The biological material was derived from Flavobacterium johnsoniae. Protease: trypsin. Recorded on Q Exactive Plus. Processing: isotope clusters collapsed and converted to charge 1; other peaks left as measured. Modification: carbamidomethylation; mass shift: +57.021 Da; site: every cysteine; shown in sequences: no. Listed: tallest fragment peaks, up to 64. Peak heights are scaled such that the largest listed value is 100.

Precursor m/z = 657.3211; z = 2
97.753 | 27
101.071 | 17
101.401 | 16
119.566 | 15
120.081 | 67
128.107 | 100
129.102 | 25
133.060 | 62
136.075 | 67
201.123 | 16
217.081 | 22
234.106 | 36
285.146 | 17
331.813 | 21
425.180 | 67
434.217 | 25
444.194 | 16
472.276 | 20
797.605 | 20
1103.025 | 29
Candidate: NFYVIESNITN (prob. 0.90)
PTMs: none
Mass error: -1.7 ppm
Neutral mass: 1312.628 Da
Order not shown by the fragments: N1-Y3, V4-I9
Labelled peaks: 133.060 (y(1)+), 234.106 (y(2)+), 425.180 (b(3)+), 217.081 (y(2)-NH3+), 120.081 (immonium F), 136.075 (immonium Y)